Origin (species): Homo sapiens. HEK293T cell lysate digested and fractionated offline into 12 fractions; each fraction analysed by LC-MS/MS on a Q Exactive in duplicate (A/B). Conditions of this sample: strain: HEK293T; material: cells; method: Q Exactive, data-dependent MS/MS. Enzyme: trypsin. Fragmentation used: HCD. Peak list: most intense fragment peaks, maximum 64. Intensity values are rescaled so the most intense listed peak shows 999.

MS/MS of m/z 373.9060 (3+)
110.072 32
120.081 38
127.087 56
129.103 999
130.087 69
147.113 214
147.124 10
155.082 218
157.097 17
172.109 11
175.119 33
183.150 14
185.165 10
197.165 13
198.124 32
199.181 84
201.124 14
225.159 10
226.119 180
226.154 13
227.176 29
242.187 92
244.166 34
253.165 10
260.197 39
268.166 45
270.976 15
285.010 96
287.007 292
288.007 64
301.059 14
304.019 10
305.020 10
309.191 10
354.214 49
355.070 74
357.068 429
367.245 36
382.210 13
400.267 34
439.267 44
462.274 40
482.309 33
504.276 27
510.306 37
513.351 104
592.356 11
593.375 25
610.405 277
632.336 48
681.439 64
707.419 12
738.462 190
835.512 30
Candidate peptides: {"[+43.0058]-LKPGAPLRPK": 0.99}
Mods: carbamylation on the N-terminus; Elemental formula: C51H90N16O12; Precursor mass error: +3.4 ppm; Share of listed intensity explained: 63%; Source protein: Filamin-A (FLNA, P21333); Species: Homo sapiens; Measured neutral mass: 1118.696 Da; Stretches of unproven order: none
Ions assigned: 147.113 y(1); 244.166 y(2); 400.267 y(3); 513.351 y(4); 610.405 y(5); 681.439 y(6); 738.462 y(7); 835.512 y(8); 482.309 y(9)(2+); 157.097 b(1); 439.267 b(4); 510.306 b(5); 130.087 y(1)-NH3; 226.154 y(2)-H2O; 593.375 y(5)-NH3; 268.166 b(2)-NH3; 129.103 a(1); 127.087 int PG-CO; 155.082 int PG; 226.119 int PGA; 354.214 int KPGA; 367.245 int PLR; 592.356 int PGAPLR